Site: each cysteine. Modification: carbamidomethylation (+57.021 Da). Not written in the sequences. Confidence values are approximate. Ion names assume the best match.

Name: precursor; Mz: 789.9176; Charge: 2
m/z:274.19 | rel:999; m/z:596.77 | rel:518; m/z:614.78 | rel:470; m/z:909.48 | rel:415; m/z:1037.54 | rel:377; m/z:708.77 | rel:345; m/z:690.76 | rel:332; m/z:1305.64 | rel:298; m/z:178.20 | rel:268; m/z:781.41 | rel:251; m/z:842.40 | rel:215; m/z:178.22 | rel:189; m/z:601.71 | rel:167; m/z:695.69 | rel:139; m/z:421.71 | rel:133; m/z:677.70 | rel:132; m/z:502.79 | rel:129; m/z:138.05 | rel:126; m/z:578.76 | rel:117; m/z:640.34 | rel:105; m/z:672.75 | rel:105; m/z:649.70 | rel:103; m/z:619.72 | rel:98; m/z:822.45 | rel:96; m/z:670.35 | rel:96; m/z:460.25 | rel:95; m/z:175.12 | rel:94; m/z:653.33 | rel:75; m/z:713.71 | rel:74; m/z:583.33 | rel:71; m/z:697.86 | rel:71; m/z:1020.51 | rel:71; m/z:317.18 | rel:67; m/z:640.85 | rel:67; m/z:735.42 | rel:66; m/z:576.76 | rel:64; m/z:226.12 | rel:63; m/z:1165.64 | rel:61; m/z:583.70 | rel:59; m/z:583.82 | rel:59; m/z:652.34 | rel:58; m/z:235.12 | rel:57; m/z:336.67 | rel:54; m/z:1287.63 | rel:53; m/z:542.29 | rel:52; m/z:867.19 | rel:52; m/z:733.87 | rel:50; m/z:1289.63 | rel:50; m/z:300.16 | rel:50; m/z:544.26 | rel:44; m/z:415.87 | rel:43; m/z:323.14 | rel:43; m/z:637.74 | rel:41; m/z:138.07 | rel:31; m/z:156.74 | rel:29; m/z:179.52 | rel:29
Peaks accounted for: 175.12 y1, 274.19 y2, 460.25 y4, 735.42 y6, 822.45 y7, 909.48 y8, 1037.54 y9, 1165.64 y10, 583.33 y10^2, 640.34 y11^2, 697.86 y12^2, 300.16 b3, 542.29 b5, 670.35 b6, 1305.64 b12, 653.33 b12^2, 1020.51 y9-NH3, 652.34 b6-H2O, 1287.63 b12-H2O, 781.41 p-NH3^2
Candidate peptides:
  IADNKQSSFKADVR [secure, 99%]
Modifications: none | Monoisotopic mass: 1577.8162 Da | Precursor mass error: +2.8 ppm | Backbone bonds with an ion: 10 of 13 | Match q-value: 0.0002 | Measured neutral mass: 1577.821 Da | Order taken from the database: I1-A2, F9-K10, A11-D12

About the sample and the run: Sample organism: Macaca mulatta. The sample: material: depleted plasma; health: cortical injury of primary motor cortex; time: 14 days after injury (before second infusion). Protease: trypsin. Measured on Orbitrap Fusion Lumos (HCD).